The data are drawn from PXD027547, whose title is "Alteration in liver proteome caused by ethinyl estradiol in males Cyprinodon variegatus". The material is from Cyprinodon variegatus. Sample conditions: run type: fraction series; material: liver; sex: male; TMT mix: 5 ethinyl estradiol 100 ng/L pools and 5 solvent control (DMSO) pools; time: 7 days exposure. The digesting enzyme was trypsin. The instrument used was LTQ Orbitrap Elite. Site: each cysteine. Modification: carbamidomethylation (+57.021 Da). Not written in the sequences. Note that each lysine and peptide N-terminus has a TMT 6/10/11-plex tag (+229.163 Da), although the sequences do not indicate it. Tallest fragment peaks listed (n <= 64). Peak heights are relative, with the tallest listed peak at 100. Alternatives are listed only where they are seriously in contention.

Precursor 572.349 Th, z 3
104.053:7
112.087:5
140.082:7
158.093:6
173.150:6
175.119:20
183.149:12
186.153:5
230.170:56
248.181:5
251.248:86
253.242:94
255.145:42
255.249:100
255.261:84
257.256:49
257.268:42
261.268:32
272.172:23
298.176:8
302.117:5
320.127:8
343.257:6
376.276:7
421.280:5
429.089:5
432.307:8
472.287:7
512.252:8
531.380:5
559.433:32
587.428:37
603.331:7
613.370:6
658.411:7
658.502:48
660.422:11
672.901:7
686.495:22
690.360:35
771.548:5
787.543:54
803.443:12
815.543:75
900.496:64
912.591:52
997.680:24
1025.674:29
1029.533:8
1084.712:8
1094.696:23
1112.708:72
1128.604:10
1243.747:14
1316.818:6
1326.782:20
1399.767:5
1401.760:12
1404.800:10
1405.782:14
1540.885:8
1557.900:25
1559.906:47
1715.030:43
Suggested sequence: KVEPISMTVPR (high, 99%)
Mods: only the fixed ones
Elemental formula: C71[13C]8H137N17[15N]2O20S
Cleavages seen: 10 of 10
Protein: Coronin, actin binding protein, 1B (A0A3Q2FYQ0)
Order not fixed by the main ion series: none
Peaks accounted for:
104.053:7 (imm M)
112.087:5 (imm R-NH3)
140.082:7 (n/a)
158.093:6 (y1-NH3)
173.150:6 (n/a)
175.119:20 (y1)
183.149:12 (n/a)
186.153:5 (n/a)
230.170:56 (intact tag)
248.181:5 (n/a)
251.248:86 (n/a)
253.242:94 (n/a)
255.145:42 (y2-NH3)
255.249:100 (n/a)
255.261:84 (n/a)
257.256:49 (n/a)
257.268:42 (n/a)
261.268:32 (n/a)
272.172:23 (y2)
298.176:8 (internal PIS)
302.117:5 (internal SMT-H2O)
320.127:8 (internal SMT)
343.257:6 (n/a)
376.276:7 (n/a)
421.280:5 (n/a)
429.089:5 (n/a)
432.307:8 (n/a)
472.287:7 (y4)
512.252:8 (n/a)
531.380:5 (n/a)
559.433:32 (a1)
587.428:37 (b1)
603.331:7 (y5)
613.370:6 (b7-H2O^2)
658.411:7 (n/a)
658.502:48 (a2)
660.422:11 (n/a)
672.901:7 (b8^2)
686.495:22 (b2)
690.360:35 (y6)
771.548:5 (n/a)
787.543:54 (a3)
803.443:12 (y7)
815.543:75 (b3)
900.496:64 (y8)
912.591:52 (b4)
997.680:24 (a5)
1025.674:29 (b5)
1029.533:8 (y9)
1084.712:8 (a6)
1094.696:23 (b6-H2O)
1112.708:72 (b6)
1128.604:10 (y10)
1243.747:14 (b7)
1316.818:6 (n/a)
1326.782:20 (b8-H2O)
1399.767:5 (n/a)
1401.760:12 (n/a)
1404.800:10 (n/a)
1405.782:14 (n/a)
1540.885:8 (n/a)
1557.900:25 (n/a)
1559.906:47 (n/a)
1715.030:43 (precursor)